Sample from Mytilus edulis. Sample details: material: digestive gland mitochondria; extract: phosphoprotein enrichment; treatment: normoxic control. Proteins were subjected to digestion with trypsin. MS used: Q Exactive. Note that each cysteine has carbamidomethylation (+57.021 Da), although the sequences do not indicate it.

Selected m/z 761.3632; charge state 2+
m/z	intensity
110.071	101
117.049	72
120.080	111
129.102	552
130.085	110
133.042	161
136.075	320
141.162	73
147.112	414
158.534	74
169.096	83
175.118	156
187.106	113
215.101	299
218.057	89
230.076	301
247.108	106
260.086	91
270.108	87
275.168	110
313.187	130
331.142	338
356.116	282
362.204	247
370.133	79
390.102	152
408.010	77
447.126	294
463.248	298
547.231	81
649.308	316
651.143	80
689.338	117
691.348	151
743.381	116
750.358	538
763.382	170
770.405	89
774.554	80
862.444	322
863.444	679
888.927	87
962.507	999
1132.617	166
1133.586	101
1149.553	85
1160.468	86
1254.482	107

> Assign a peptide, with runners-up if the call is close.
NDCGIIVTGETSAGK, probability 0.95

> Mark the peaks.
{"147.112": "y1", "275.168": "y3", "362.204": "y4", "463.248": "y5", "649.308": "y7", "750.358": "y8", "962.507": "y10", "1132.617": "y12", "230.076": "b2", "390.102": "b3", "447.126": "b4", "129.102": "y1-H2O", "130.085": "y1-NH3", "187.106": "y2-NH3", "218.057": "int(CG)", "331.142": "int(CGI)", "133.042": "C(cam) immonium"}